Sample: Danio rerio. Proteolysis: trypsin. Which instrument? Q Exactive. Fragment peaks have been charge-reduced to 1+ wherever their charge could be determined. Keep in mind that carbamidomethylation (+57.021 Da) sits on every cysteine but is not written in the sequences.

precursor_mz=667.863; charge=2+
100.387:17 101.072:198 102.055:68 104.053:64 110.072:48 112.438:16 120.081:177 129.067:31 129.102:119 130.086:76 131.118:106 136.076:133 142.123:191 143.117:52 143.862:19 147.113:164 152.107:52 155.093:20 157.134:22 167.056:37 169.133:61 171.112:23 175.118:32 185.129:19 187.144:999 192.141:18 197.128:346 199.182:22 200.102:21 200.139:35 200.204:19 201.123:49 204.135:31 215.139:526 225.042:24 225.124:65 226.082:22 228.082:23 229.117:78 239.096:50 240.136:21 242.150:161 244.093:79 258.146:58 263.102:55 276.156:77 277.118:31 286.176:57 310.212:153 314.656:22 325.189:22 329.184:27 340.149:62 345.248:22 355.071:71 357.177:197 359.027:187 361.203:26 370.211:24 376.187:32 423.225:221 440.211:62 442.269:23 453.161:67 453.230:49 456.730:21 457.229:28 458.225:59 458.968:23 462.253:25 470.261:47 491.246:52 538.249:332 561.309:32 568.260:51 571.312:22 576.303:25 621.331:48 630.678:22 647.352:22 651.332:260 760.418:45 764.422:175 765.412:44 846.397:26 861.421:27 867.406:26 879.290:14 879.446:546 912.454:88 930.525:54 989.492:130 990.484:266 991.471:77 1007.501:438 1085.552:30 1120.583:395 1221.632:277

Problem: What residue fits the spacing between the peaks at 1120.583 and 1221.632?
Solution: The gap amounts to 101.049; the matching residue is threonine (T) at residue mass 101.048.

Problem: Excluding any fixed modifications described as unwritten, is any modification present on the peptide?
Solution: Negative.

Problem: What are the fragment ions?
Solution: 147.11: y1 +K, 276.16: y2 +E, 423.23: y3 +F, 538.25: y4 +D, 651.33: y5 +L, 764.42: y6 +I, 879.45: y7 +D, 1007.50: y8 +Q, 1120.58: y9 +L, 1221.63: y10 +T, 215.14: b2 +IT, 571.31: b5 +LQD, 129.10: y1-H2O, 130.09: y1-NH3, 258.15: y2-H2O, 861.42: y7-H2O, 989.49: y8-H2O, 990.48: y8-NH3, 197.13: b2-H2O, 310.21: b3-H2O, 187.14: a2, 201.12: internal DI-CO, 229.12: internal DI, 242.15: internal LQ, 244.09: internal QD, 263.10: internal DF, 277.12: internal FE, 357.18: internal LQD, 376.19: internal LDF, 457.23: internal DILD, 458.23: internal TLQD, 470.26: internal LQDI, 101.07: immonium Q, 102.06: immonium E, 120.08: immonium F

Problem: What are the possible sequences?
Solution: ITLQDILDFEK
Confidence: 99%